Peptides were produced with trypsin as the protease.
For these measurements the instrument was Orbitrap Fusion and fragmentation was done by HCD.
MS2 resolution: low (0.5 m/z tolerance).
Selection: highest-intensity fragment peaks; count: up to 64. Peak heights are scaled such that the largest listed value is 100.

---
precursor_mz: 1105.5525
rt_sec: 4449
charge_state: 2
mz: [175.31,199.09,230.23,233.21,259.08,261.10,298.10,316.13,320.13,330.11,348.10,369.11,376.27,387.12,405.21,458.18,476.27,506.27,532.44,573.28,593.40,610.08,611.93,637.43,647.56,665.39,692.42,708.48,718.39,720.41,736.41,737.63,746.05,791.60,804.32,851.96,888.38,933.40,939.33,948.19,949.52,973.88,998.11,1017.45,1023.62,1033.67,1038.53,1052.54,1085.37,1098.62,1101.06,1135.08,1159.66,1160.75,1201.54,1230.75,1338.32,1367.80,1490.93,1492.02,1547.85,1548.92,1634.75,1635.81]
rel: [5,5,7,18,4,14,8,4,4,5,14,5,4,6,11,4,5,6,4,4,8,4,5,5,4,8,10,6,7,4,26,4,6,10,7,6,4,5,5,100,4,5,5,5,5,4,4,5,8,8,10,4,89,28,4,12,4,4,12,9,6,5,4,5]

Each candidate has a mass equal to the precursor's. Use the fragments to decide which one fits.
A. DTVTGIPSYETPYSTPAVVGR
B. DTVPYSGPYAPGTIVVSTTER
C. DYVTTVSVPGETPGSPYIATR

Answer: B, DTVPYSGPYAPGTIVVSTTER.

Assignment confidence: high
Peaks accounted for: y1 (175.31), y3 (405.21), y4 (506.27), y5 (593.40), y6 (692.42), y7 (791.60), y11 (1159.66), y12 (1230.75), y14 (1490.93), y14^2 (746.05), y15 (1547.85), y16 (1634.75), y18^2 (948.19), b3 (316.13), b7 (720.41), y3-18 (387.12), b2-18 (199.09), b3-18 (298.10), b10-18 (1033.67), a10 (1023.62), y11 iso1 (1160.75), y14 iso1 (1492.02), y15 iso1 (1548.92), y16 iso1 (1635.81)